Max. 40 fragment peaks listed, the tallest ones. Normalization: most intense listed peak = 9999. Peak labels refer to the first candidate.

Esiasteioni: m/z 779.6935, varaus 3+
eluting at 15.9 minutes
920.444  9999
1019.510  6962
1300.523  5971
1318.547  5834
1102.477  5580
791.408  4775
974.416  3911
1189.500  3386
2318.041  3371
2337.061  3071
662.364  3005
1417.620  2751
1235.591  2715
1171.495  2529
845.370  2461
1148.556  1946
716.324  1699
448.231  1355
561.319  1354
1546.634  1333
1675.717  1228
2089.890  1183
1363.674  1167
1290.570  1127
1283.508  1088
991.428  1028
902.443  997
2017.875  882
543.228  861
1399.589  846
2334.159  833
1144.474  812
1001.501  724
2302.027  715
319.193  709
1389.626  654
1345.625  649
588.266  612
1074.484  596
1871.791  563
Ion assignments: 319.193 -> y3+; 448.231 -> y4+; 543.228 -> b9-NH3++; 561.319 -> y5+; 588.266 -> b5+; 662.364 -> y6+; 716.324 -> b6+; 791.408 -> y7+; 845.370 -> b7+; 902.443 -> y8-H2O+; 920.444 -> y8+; 974.416 -> b8+; 1001.501 -> y9-H2O+; 1019.510 -> y9+; 1074.484 -> a9+; 1102.477 -> b9+; 1148.556 -> y10+; 1171.495 -> b10-H2O+; 1189.500 -> b10+; 1235.591 -> y11+; 1300.523 -> b11-H2O+; 1318.547 -> b11+; 1345.625 -> y12-H2O+; 1363.674 -> y12+; 1389.626 -> a12+; 1399.589 -> b12-H2O+; 1417.620 -> b12+; 1546.634 -> b13+; 1675.717 -> b14+; 1871.791 -> b16-H2O+; 2089.890 -> b18+; 2337.061 -> precursor+
Leading candidate: YTSHVQEEQSEVEETIEATK - almost certain
Precursor error: -3.0 ppm; Share of listed intensity explained: 89%; Bond coverage: 14 of 19; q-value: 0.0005; Protein: Neurofilament light polypeptide (Nefl, P19527); Location: 444-463; Taxon: Rattus norvegicus; Residues whose order the peaks leave open: Y1-V5, T19-K20

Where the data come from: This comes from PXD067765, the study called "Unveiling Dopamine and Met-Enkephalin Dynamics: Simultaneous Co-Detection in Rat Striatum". Derived from Rattus norvegicus. Conditions of this sample: material: striatal slice releasate; extract: C18 microbead capture. Peptides analyzed as is, no protease digest. Measured on timsTOF Pro 2.